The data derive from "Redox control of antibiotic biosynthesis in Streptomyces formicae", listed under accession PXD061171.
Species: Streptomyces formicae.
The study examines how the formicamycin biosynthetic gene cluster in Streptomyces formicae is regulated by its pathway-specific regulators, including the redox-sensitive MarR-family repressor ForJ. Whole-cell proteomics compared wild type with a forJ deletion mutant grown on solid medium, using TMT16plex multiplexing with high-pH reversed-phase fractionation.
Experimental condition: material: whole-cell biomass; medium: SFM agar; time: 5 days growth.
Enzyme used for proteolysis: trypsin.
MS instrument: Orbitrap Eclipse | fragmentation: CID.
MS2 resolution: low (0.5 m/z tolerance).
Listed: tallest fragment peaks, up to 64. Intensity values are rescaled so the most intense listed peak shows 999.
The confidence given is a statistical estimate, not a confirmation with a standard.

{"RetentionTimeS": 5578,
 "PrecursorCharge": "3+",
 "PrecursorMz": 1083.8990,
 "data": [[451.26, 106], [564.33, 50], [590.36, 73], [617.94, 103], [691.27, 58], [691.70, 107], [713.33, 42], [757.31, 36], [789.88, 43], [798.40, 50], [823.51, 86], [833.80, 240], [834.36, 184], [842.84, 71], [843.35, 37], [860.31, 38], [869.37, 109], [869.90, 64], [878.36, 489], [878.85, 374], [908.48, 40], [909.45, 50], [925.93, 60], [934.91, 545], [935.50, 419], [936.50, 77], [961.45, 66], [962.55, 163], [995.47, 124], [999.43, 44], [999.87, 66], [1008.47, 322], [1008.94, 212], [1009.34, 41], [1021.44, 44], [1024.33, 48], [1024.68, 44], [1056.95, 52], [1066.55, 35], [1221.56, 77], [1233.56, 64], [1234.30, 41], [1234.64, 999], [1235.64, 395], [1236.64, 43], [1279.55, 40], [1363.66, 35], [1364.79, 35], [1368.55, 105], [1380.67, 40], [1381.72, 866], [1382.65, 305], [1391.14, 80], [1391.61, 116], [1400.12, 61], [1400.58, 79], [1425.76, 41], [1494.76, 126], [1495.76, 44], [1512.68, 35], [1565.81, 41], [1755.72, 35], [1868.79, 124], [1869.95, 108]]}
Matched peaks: 451.26 y1; 564.33 y2; 909.45 y5; 1234.64 y8; 617.94 y8(2+); 1381.72 y9; 691.70 y9(2+); 1494.76 y10; 1565.81 y11; 590.36 b3; 908.48 b6; 995.47 b7; 1221.56 b9; 1368.55 b10; 1425.76 b11; 1512.68 b12; 842.84 b14(2+); 1755.72 b15; 878.36 b15(2+); 1868.79 b16; 934.91 b16(2+); 1008.47 b17(2+); 1056.95 b18(2+); 1400.12 b24(2+); 1363.66 y9-H2O; 798.40 b13-H2O(2+); 833.80 b14-H2O(2+); 925.93 b16-H2O(2+); 999.43 b17-H2O(2+); 1391.14 b24-H2O(2+); 869.37 y13(2+) or b15-H2O(2+); 1235.64 y8 M+1; 1382.65 y9 M+1; 1495.76 y10 M+1; 1869.95 b16 M+1
Peptide: [TMTpro]-ATIGNM[Oxidation]SPEFGSTAAIFPIDDETLK[TMTpro], firm, 99%
Formula: C132[13C]14H231N29[15N]4O47S
Monoisotopic mass: 3248.6772 Da
Mass error: -0.6 ppm
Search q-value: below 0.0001
Protein match: Aconitate hydratase (KY5_6133, A0A291QHG3)
Residues: 292-316
Organism: Streptomyces formicae
Observed mass: 3248.675 Da
Order not shown by the fragments: A1-I3, G4-M6, P8-E9, T13-A14, I19-D20, D21-T23